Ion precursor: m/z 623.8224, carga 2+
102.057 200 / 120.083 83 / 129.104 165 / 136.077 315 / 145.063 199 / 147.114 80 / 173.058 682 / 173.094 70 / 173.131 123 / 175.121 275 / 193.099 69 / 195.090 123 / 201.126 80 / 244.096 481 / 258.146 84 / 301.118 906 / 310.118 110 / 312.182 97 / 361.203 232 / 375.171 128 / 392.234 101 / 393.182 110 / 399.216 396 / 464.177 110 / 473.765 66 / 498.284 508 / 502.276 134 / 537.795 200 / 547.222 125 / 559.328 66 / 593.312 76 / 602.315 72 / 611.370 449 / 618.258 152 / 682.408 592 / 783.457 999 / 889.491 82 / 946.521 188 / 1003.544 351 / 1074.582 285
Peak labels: Imm-E = 102.057; Imm-Y = 136.077; a1 = 145.063; b1 = 173.058; internal TA = 173.094; y1 = 175.121; b2 = 244.096; b3 = 301.118; y2 = 312.182; y7++ = 392.234; internal AGYT = 393.182; y3 = 399.216; y8++ = 473.765; y4 = 498.284; y9++ = 502.276; y10++ = 537.795; b5-H2O = 547.222; y5 = 611.370; b6-H2O = 618.258; y6 = 682.408; y7 = 783.457; y8 = 946.521; y9 = 1003.544; y10 = 1074.582
Potential peptides: {"(carb)-EAGYTAIVSHR": 0.90}
Modifications: carbamylation on the N-terminus; Elemental formula: C53H83N17O18; Calculated mass: 1245.6102 Da; Error: +16.1 ppm; Explained intensity: 82%; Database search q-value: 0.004; Measured neutral mass: 1245.630 Da

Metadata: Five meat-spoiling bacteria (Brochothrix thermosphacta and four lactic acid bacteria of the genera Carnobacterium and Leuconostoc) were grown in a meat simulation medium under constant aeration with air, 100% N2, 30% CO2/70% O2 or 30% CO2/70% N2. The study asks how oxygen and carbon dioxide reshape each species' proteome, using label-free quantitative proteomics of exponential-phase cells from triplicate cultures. Recorded for this sample: material: bacterial cells; medium: meat simulation medium; time: exponential growth phase. Protein cleavage by trypsin. MS2 spectra: HCD, acquired on Q Exactive HF-X.